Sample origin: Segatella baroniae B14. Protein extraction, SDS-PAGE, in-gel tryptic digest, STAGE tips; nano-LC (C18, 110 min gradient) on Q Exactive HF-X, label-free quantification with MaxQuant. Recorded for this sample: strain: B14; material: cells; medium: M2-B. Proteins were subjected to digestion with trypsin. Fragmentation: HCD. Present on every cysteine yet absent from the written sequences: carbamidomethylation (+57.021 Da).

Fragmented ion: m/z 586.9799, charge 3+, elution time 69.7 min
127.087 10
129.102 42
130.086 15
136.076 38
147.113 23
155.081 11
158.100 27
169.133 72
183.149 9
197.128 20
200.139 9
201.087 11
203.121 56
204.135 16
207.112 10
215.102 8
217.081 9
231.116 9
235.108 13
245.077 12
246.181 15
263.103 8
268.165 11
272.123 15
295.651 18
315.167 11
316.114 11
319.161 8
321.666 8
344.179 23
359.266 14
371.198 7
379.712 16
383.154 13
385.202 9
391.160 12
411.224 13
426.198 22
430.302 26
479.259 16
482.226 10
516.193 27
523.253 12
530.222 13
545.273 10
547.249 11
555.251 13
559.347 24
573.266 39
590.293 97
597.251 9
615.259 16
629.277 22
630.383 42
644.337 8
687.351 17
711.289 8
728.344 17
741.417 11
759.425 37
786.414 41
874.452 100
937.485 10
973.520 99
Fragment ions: 147.113 [y1 +K], 246.181 [y2 +V], 359.266 [y3 +L], 430.302 [y4 +A], 559.347 [y5 +E], 630.383 [y6 +A], 759.425 [y7 +E], 874.452 [y8 +D], 973.520 [y9 +V], 200.139 [b2 +AK], 315.167 [b3 +D], 590.293 [b5 +FQ], 295.651 [b5++], 687.351 [b6 +P], 344.179 [b6++], 786.414 [b7 +V], 129.102 [y1-H2O], 130.086 [y1-NH3], 741.417 [y7-H2O], 573.266 [b5-NH3], 385.202 [b7-NH3++], 169.133 [PV-CO internal], 197.128 [PV internal], 201.087 [EA internal], 215.102 [VD internal], 217.081 [DE-CO internal], 235.108 [DF-CO internal], 245.077 [DE internal], 263.103 [DF internal], 272.123 [AEA internal], 316.114 [DEA internal], 391.160 [DFQ internal], 411.224 [PVVD internal]
Interpretation: AKDFQPVVDEAEALVK
How sure: 99%
Close rivals: none
Molecular formula: C79H127N19O26 | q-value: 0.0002 | Species: Segatella baroniae | Neutral mass: 1757.918 Da